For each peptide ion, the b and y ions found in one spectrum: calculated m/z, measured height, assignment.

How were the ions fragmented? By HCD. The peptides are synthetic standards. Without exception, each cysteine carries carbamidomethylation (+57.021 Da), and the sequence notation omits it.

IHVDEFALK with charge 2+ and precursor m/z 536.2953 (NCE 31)
#1 479.753 = 100 <y8 2+>
#2 821.440 = 57 <y7>
#3 251.150 = 45 <b2>
#4 722.372 = 20 <y6>
#5 812.394 = 14 <b7>
#6 147.113 = 13 <y1>
#7 260.197 = 9 <y2>
#8 350.219 = 9 <b3>
#9 607.345 = 7 <y5>
#10 478.302 = 6 <y4>
#11 331.234 = 5 <y3>
#12 741.357 = 5 <b6>
#13 958.499 = 4 <y8>
#14 465.246 = 2 <b4>
#15 594.288 = 2 <b5>
#16 925.478 = 2 <b8>

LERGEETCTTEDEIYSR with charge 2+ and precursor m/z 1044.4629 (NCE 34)
#1 667.341 = 100 <y5>
#2 175.119 = 47 <y1>
#3 1421.585 = 38 <b12>
#4 538.298 = 35 <y4>
#5 399.235 = 25 <b3>
#6 714.342 = 24 <b6>
#7 782.368 = 22 <y6>
#8 262.151 = 18 <y2>
#9 425.214 = 17 <y3>
#10 585.299 = 16 <b5>
#11 243.134 = 15 <b2>
#12 1273.536 = 14 <y10>
#13 1374.584 = 13 <y11>
#14 1012.458 = 11 <y8>
#15 1550.628 = 9 <b13>
#16 1113.506 = 8 <y9>

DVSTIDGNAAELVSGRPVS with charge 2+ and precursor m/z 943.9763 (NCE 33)
#1 602.326 = 100 <y6>
#2 215.103 = 60 <b2>
#3 943.521 = 59 <y9>
#4 1014.558 = 53 <y10>
#5 1371.686 = 48 <y14>
#6 701.394 = 45 <y7>
#7 814.478 = 45 <y8>
#8 1256.659 = 38 <y13>
#9 1085.595 = 34 <y11>
#10 515.294 = 27 <y5>
#11 302.171 = 17 <y3>
#12 1372.659 = 17 <b14>
#13 1199.638 = 13 <y12>
#14 302.135 = 10 <b3>
#15 873.395 = 9 <b9>
#16 403.182 = 8 <b4>
#17 1484.770 = 6 <y15>
#18 458.272 = 5 <y4>
#19 516.266 = 4 <b5>
#20 631.293 = 3 <b6>
#21 802.358 = 2 <b8>
#22 891.455 = 2 <b18 2+>
#23 1585.818 = 2 <y16>

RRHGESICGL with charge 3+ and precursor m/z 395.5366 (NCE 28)
#1 527.254 = 100 <b9 2+>
#2 362.186 = 64 <b6 2+>
#3 418.728 = 52 <b7 2+>
#4 498.743 = 46 <b8 2+>
#5 132.102 = 37 <y1>
#6 189.123 = 31 <y2>
#7 318.670 = 12 <b5 2+>
#8 349.154 = 6 <y3>
#9 313.210 = 3 <b2>
#10 836.449 = 1 <b7>

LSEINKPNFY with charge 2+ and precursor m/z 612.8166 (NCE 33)
#1 540.245 = 100 <y4>
#2 782.383 = 52 <y6>
#3 201.123 = 46 <b2>
#4 330.166 = 41 <b3>
#5 182.081 = 40 <y1>
#6 668.340 = 34 <y5>
#7 895.467 = 33 <y7>
#8 896.484 = 28 <b8>
#9 1111.542 = 27 <y9>
#10 1024.510 = 21 <y8>
#11 329.150 = 20 <y2>
#12 443.250 = 5 <b4>
#13 557.293 = 5 <b5>
#14 443.193 = 4 <y3>
#15 556.275 = 4 <y9 2+>
#16 1043.552 = 4 <b9>
#17 448.237 = 3 <y7 2+>
#18 685.388 = 3 <b6>
#19 448.745 = 1 <b8 2+>

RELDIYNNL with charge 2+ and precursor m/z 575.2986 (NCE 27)
#1 627.346 = 100 <b5>
#2 790.409 = 58 <b6>
#3 904.452 = 43 <b7>
#4 514.262 = 38 <b4>
#5 1018.495 = 16 <b8>
#6 246.145 = 13 <y2>
#7 509.751 = 10 <b8 2+>
#8 132.102 = 6 <y1>
#9 360.188 = 5 <y3>
#10 399.235 = 5 <b3>
#11 452.730 = 4 <b7 2+>
#12 395.708 = 3 <b6 2+>
#13 286.151 = 2 <b2>
#14 523.251 = 2 <y4>